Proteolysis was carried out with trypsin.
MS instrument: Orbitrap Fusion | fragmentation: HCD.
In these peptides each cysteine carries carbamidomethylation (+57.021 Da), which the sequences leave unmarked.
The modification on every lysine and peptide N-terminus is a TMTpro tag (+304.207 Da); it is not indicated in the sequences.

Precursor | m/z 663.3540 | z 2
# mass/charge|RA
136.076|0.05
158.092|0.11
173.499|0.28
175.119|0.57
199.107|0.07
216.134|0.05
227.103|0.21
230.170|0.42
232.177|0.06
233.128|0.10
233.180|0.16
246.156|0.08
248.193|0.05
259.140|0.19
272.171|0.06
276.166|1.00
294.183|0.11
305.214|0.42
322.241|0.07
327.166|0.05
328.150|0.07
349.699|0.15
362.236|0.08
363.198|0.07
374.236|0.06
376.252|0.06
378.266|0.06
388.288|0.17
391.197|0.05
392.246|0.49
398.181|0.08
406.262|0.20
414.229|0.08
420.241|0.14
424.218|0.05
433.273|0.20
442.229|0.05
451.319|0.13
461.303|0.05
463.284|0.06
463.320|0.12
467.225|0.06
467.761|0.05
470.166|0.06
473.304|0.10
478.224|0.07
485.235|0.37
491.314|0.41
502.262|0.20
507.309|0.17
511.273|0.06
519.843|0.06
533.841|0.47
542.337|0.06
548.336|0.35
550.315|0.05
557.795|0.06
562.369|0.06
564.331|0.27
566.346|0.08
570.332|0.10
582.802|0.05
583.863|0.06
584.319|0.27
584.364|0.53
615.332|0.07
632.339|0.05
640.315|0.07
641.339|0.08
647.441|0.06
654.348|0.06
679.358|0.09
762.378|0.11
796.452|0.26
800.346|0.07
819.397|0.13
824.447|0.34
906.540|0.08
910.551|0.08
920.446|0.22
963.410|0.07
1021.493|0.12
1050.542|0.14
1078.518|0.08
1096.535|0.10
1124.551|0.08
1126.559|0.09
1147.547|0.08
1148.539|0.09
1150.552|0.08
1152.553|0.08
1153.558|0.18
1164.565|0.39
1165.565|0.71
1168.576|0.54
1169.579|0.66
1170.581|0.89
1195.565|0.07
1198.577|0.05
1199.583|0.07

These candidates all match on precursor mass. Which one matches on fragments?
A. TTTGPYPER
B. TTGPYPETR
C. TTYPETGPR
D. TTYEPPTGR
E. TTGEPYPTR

Pick B, TTGPYPETR.

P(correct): 98%
Peak assignments: 136.076 = Y immonium, 158.092 = y1-17, 175.119 = y1, 259.140 = y2-17, 276.166 = y2, 305.214 = whole tag, 328.150 = int. PET, 378.266 = a1, 406.262 = b1, 485.235 = y4-17, 502.262 = y4, 507.309 = b2, 564.331 = b3, 654.348 = precursor-18^2+, 762.378 = y6, 796.452 = a5, 819.397 = y7, 824.447 = b5, 920.446 = y8, 1050.542 = b7